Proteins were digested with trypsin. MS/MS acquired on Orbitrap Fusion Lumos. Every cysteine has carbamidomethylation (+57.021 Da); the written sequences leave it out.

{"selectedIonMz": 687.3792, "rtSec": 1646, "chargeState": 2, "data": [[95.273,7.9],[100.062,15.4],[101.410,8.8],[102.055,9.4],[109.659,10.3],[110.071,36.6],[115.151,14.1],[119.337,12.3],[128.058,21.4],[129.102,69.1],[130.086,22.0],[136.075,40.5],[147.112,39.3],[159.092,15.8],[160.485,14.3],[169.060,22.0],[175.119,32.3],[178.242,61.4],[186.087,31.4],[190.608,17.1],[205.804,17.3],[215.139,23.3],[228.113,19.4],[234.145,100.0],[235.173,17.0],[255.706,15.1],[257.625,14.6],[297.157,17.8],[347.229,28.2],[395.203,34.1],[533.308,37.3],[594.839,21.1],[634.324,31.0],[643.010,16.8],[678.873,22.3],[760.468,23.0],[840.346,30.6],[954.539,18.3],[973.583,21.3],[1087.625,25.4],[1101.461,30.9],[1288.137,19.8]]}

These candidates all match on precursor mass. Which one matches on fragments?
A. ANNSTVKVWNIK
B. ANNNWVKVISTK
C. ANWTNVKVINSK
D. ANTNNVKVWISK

Best fit: D
Matches among the b and y ions: 3 for A, 3 for B, 4 for C and 9 for D.

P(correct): 0.99
Ion assignments:
mz,ion
147.112,y_1
234.145,y_2
347.229,y_3
533.308,y_4
760.468,y_6
973.583,y_8
1087.625,y_9
594.839,y_10(2+)
186.087,b_2
129.102,y_1-H2O
130.086,y_1-NH3
169.060,b_2-NH3
678.873,precursor-NH3(2+)
159.092,imm W